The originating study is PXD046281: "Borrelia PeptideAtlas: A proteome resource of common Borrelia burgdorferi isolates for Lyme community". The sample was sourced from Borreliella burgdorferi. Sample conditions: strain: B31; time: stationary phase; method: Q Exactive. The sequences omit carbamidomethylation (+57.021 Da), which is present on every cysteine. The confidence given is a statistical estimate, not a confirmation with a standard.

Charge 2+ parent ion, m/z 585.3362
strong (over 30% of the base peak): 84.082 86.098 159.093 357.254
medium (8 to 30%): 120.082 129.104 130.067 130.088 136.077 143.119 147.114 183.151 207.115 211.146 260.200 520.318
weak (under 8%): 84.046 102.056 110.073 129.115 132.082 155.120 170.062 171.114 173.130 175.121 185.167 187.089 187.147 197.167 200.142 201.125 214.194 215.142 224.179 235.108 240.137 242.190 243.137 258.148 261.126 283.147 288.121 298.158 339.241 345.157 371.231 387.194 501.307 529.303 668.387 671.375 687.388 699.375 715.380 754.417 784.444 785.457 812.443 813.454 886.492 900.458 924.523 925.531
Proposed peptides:
1) N[+0.9840]LKNN[+0.9840]INPIK [weak]
2) N[+0.9840]LKN[+0.9840]NINPIK [very weak]
3) NLKN[+0.9840]N[+0.9840]INPIK [very weak]
4) N[+0.9840]LKNNIN[+0.9840]PIK [very weak]
The peaks do not settle the modification site.
Observed mass: 1168.658 Da
Interpreted peaks, assuming the first:
ion	m/z
immonium K-NH3	84.08
immonium L/I	86.10
y1-H2O	129.10
y1-NH3	130.09
y1	147.11
a2	201.13
y2-H2O	242.19
y2	260.20
y3-H2O	339.24
y3	357.25
a6	671.38
b6	699.38
y7	813.45
y8-NH3	924.52
y8-NH3 M+1	925.53